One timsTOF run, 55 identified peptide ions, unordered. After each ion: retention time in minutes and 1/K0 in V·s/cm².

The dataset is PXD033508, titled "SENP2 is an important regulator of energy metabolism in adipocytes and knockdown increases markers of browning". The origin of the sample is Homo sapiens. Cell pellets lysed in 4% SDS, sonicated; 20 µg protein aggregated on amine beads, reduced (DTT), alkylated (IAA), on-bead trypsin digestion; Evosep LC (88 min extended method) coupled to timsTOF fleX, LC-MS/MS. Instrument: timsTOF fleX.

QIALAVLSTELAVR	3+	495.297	66.4	0.800
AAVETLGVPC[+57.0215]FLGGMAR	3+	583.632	62.2	0.774
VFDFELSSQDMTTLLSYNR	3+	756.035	78.5	0.977
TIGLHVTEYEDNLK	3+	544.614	30.4	0.814
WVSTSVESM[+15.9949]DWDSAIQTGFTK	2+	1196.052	55.5	1.235
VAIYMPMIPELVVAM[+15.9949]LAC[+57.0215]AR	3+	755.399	80.8	0.990
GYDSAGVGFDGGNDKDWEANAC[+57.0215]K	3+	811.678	27.1	0.893
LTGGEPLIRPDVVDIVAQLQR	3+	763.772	71.6	0.895
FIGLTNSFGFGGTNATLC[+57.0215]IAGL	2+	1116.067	80.6	1.243
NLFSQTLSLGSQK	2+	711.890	49.5	1.003
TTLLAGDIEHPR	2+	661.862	20.8	0.977
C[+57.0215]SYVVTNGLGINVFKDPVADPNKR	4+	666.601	45.7	0.926
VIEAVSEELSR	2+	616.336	25.7	0.912
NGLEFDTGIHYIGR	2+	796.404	39.6	1.063
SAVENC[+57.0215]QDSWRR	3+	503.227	6.6	0.758
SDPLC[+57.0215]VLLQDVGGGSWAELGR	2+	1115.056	80.4	1.199
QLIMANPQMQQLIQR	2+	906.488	48.3	1.089
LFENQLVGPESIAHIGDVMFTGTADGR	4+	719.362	77.8	0.953
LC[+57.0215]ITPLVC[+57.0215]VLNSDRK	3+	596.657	54.0	0.889
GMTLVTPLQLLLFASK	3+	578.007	81.0	0.837
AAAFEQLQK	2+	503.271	13.2	0.812
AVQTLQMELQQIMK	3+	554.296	67.6	0.800
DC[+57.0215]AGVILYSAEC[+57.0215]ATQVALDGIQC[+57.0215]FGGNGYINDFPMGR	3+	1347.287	81.1	1.178
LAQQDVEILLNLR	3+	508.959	65.7	0.787
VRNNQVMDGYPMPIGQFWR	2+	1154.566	64.1	1.220
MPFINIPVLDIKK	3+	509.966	65.7	0.790
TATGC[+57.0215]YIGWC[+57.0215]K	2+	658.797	26.7	0.915
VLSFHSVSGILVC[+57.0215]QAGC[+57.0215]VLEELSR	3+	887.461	80.1	0.991
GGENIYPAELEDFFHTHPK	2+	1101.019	55.2	1.200
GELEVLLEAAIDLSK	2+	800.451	81.0	1.121
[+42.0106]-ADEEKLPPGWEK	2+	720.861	26.4	0.965
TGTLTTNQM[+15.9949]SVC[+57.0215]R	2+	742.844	6.1	0.954
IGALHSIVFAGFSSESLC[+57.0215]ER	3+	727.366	55.2	0.881
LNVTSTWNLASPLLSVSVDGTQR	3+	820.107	75.7	1.043
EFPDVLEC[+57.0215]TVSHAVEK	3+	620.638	49.1	0.908
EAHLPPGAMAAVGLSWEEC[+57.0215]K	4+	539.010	48.4	0.845
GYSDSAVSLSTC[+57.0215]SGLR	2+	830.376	27.4	1.020
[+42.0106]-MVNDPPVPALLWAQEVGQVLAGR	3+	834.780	82.1	1.098
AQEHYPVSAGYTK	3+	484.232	7.0	0.767
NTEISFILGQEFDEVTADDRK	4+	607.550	71.1	0.856
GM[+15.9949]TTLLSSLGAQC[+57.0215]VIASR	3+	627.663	50.8	0.930
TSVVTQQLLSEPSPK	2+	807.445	29.5	1.040
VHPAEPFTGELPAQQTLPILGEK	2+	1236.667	52.4	1.275
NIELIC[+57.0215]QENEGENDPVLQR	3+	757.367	37.7	0.946
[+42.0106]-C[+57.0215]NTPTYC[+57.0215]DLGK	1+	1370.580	23.0	1.536
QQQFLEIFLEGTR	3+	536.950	74.5	0.795
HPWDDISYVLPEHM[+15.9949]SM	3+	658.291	54.7	0.812
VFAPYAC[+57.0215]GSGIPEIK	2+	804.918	42.8	1.049
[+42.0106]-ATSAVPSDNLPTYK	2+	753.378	30.9	1.013
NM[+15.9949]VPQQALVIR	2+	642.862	23.6	0.904
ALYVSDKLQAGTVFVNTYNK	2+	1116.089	43.0	1.247
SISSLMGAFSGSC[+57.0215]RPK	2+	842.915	44.6	1.144
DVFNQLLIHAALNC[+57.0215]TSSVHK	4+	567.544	58.4	0.773
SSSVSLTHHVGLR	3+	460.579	7.6	0.795
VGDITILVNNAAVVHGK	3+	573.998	40.3	0.855